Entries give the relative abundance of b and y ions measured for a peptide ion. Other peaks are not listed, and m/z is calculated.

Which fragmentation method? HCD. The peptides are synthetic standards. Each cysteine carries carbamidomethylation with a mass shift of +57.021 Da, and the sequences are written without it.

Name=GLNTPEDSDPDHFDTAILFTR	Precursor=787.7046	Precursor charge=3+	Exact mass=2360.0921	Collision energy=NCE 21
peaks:
[171.11, 6] b2+
[285.16, 9] b3+
[386.20, 24] b4+
[716.86, 11] y12++
[774.38, 3] y13++
[817.89, 3] y14++
[821.49, 1] y7+
[875.41, 3] y15++
[939.93, 4] y16++
[988.46, 100] y17++
[1038.98, 14] y18++
[1096.00, 9] y19++
$$$$

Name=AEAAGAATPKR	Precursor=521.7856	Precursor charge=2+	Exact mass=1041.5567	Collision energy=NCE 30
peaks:
[175.12, 9] y1+
[201.09, 64] b2+
[272.12, 77] b3+
[343.16, 18] b4+
[350.71, 12] y7++
[386.23, 32] y8++
[400.18, 12] b5+
[400.27, 20] y3+
[421.75, 75] y9++
[471.22, 9] b6+
[486.27, 9] y10++
[501.31, 23] y4+
[572.35, 39] y5+
[643.39, 25] y6+
[700.41, 100] y7+
[771.45, 50] y8+
[842.48, 59] y9+
$$$$

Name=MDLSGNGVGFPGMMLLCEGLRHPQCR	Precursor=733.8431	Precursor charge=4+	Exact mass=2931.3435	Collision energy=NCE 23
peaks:
[247.07, 31] b2+
[360.16, 16] b3+
[447.19, 9] b4+
[652.31, 100] y16+++
[656.80, 6] y10++
[701.34, 12] y17+++
[713.35, 12] y11++
[720.34, 41] y18+++
[753.37, 9] y19+++
[769.89, 12] y12++
[772.37, 16] y20+++
[774.35, 6] b8+
[810.39, 6] y21+++
[824.05, 6] b23+++
[829.39, 9] y22+++
[831.37, 6] b9+
[835.41, 12] y13++
[858.40, 19] y23+++
[896.10, 9] y24+++
[929.44, 16] y15++
[977.97, 91] y16++
[1051.50, 9] y17++
[1080.01, 41] y18++
[1129.54, 3] y19++
$$$$

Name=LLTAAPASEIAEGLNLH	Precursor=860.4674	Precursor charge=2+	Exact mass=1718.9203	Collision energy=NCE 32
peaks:
[156.08, 34] y1+
[227.18, 41] b2+
[269.16, 12] y2+
[328.22, 24] b3+
[383.20, 22] y3+
[399.26, 15] b4+
[470.30, 17] b5+
[496.29, 7] y4+
[498.26, 18] y9++
[553.31, 34] y5+
[625.82, 26] y12++
[661.34, 4] y13++
[682.35, 21] y6+
[753.39, 36] y7+
[866.47, 14] y8+
[995.52, 7] y9+
[1082.55, 17] y10+
[1153.58, 9] y11+
[1250.64, 100] y12+
[1321.67, 13] y13+
[1392.71, 5] y14+
[1493.76, 5] y15+
$$$$

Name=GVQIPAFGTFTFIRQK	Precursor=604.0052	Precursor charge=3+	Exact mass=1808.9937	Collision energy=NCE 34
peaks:
[147.11, 3] y1+
[157.10, 28] b2+
[275.17, 2] y2+
[285.16, 72] b3+
[398.24, 4] b4+
[431.27, 9] y3+
[520.80, 2] y8++
[544.36, 7] y4+
[549.31, 5] y9++
[622.84, 22] y10++
[658.36, 10] y11++
[691.42, 11] y5+
[706.89, 100] y12++
[763.43, 12] y13++
[792.47, 17] y6+
[827.46, 1] y14++
[939.54, 15] y7+
[1040.59, 8] y8+
[1097.61, 22] y9+
[1244.68, 17] y10+
[1315.72, 9] y11+
[1412.77, 9] y12+
$$$$

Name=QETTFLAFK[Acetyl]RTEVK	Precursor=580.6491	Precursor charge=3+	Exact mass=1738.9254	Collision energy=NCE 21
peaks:
[147.11, 4] y1+
[246.18, 12] y2+
[258.11, 9] b2+
[401.74, 1] y6++
[475.28, 14] y7++
[510.80, 45] y8++
[567.34, 86] y9++
[640.87, 100] y10++
[691.40, 57] y11++
[741.92, 79] y12++
[747.88, 4] b12++
[797.42, 3] b13++
[806.44, 13] y13++
$$$$

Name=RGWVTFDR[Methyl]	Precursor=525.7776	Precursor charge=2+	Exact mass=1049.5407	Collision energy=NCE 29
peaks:
[189.13, 90] y1+
[499.28, 5] b4+
[552.28, 8] y4+
[600.33, 7] b5+
[651.35, 6] y5+
[747.39, 7] b6+
[837.43, 9] y6+
[862.42, 100] b7+
[894.45, 26] y7+
$$$$